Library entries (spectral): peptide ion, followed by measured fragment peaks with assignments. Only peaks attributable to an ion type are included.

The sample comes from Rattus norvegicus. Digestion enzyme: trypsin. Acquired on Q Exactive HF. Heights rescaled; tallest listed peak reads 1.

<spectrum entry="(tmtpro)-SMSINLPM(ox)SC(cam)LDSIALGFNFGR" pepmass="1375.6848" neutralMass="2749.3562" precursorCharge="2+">
<MZ>175.12 305.21 392.25 493.25 495.29 523.29 582.32 610.32 640.32 695.41 697.34 705.39 723.40 809.45 810.42 837.44 881.46 922.53 950.53 1081.58 1196.61 1469.72 1556.75 1605.79 1639.79 1736.84 1963.97</MZ>
<rel>0.053 0.176 0.226 0.060 0.049 0.168 0.064 0.405 0.046 0.138 0.220 0.073 0.322 0.079 0.116 1.000 0.247 0.201 0.886 0.817 0.115 0.121 0.140 0.060 0.075 0.861 0.148</rel>
<ann>"y(1)" "cleaved tag" "b(1)" "y(4)" "a(2)" "b(2)" "a(3)" "b(3)" "y(5)" "a(4)" "y(6)" "b(4)-H2O" "b(4)" "a(5)" "y(7)" "b(5)" "y(8)" "a(6)" "b(6)" "y(10)" "y(11)" "y(13)" "y(14)" "b(12)-CH4SO" "y(15)-CH4SO" "y(16)-CH4SO" "y(18)-CH4SO"</ann>
</spectrum>
Posterior probability: 0.99

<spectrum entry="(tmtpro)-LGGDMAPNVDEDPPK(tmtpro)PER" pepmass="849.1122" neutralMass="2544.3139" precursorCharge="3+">
<MZ>175.12 212.10 305.21 390.30 401.21 418.30 426.20 475.32 627.41 647.37 670.27 750.41 778.41 853.52 930.57 1010.60 1027.62 1060.54 1159.61 1271.69 1274.64 1386.72 1518.71 1696.88 1767.92 1898.96 2128.02 2545.32</MZ>
<rel>0.027 0.024 0.020 0.016 0.029 0.047 0.013 0.012 0.016 0.101 0.037 0.012 0.101 0.016 0.042 0.053 1.000 0.021 0.016 0.022 0.021 0.020 0.120 0.030 0.011 0.015 0.013 0.400</rel>
<ann>"y(1)" "internal PN" "cleaved tag" "a(1)" "y(3)" "b(1)" "internal PNVD" "b(2)" "internal PPK(tmtpro)" "b(4)" "internal PNVDED" "a(5)" "b(5)" "internal PPK(tmtpro)PE" "y(5)" "y(6)-NH3" "y(6)" "b(8)" "b(9)" "y(8)" "b(10)" "y(9)" "b(12)" "y(12)" "y(13)" "y(14)" "y(17)" "parent"</ann>
</spectrum>
Posterior probability: 0.99

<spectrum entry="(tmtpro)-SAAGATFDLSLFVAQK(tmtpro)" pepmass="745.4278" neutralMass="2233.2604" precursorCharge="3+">
<MZ>120.08 201.12 219.15 247.14 263.10 305.21 364.15 392.25 451.32 463.28 534.32 561.37 562.35 579.38 591.34 633.39 650.42 662.38 735.43 749.48 763.43 892.48 896.55 910.49 1007.51 1009.64 1025.52 1096.67 1138.61 1207.63 1225.64 1320.71</MZ>
<rel>0.772 0.096 0.080 0.048 0.102 0.143 0.259 0.046 0.704 0.084 0.216 0.050 0.184 0.435 0.219 0.102 0.835 0.897 0.073 0.412 0.970 0.329 0.308 0.254 0.368 0.044 1.000 0.045 0.186 0.703 0.307 0.052</rel>
<ann>"imm F" "internal LS" "internal FV-CO" "internal FV" "internal FD" "cleaved tag" "internal TFD" "b(1)" "y(1)" "b(2)" "b(3)" "y(2)-H2O" "y(2)-NH3" "y(2)" "b(4)" "y(3)-NH3" "y(3)" "b(5)" "a(6)" "y(4)" "b(6)" "b(7)-H2O" "y(5)" "b(7)" "b(8)-H2O" "y(6)" "b(8)" "y(7)" "b(9)" "b(10)-H2O" "b(10)" "b(11)-H2O"</ann>
</spectrum>
Posterior probability: 0.99

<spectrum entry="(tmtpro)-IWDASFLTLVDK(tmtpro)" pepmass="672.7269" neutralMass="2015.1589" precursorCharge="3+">
<MZ>120.08 159.09 187.14 197.13 215.14 302.11 305.21 390.30 418.30 451.32 566.35 604.38 665.42 719.40 778.50 790.44 849.48 859.46 877.47 879.55 996.55 1006.53 1024.54 1137.63 1220.67 1238.68</MZ>
<rel>1.000 0.080 0.093 0.079 0.091 0.051 0.134 0.033 0.219 0.583 0.616 0.097 0.491 0.333 0.132 0.328 0.036 0.801 0.666 0.131 0.054 0.339 0.309 0.059 0.189 0.086</rel>
<ann>"imm F" "imm W" "internal LT-CO" "internal LT-H2O" "internal LT" "internal WD" "cleaved tag" "a(1)" "b(1)" "y(1)" "y(2)" "b(2)" "y(3)" "b(3)" "y(4)" "b(4)" "a(5)" "b(5)-H2O" "b(5)" "y(5)" "a(6)" "b(6)-H2O" "b(6)" "b(7)" "b(8)-H2O" "b(8)"</ann>
</spectrum>
Posterior probability: 0.99

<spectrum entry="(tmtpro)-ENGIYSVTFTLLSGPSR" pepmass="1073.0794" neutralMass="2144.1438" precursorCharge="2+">
<MZ>120.08 136.08 175.12 305.21 342.18 399.20 406.26 416.23 434.26 503.26 548.30 605.32 616.34 690.41 718.41 729.43 830.47 881.47 950.49 968.50 977.54 1049.56 1067.57 1078.59 1168.62 1177.66 1264.69 1398.72 1416.73 1427.75 1511.81 1540.84 1597.86 1693.88 1711.90</MZ>
<rel>0.143 0.202 0.202 0.193 0.098 0.101 0.095 0.140 0.505 0.171 0.221 0.343 0.147 0.320 0.546 0.170 0.156 0.346 0.119 0.255 0.194 0.115 0.237 0.461 0.125 0.220 0.553 0.138 0.113 1.000 0.098 0.177 0.435 0.103 0.685</rel>
<ann>"imm F" "imm Y" "y(1)" "cleaved tag" "y(3)-NH3" "y(4)-NH3" "a(1)" "y(4)" "b(1)" "y(5)" "b(2)" "b(3)" "y(6)" "a(4)" "b(4)" "y(7)" "y(8)" "b(5)" "b(6)-H2O" "b(6)" "y(9)" "b(7)-H2O" "b(7)" "y(10)" "b(8)" "y(11)" "y(12)" "b(10)-H2O" "b(10)" "y(13)" "b(11)-H2O" "y(14)" "y(15)" "y(16)-H2O" "y(16)"</ann>
</spectrum>
Posterior probability: 0.99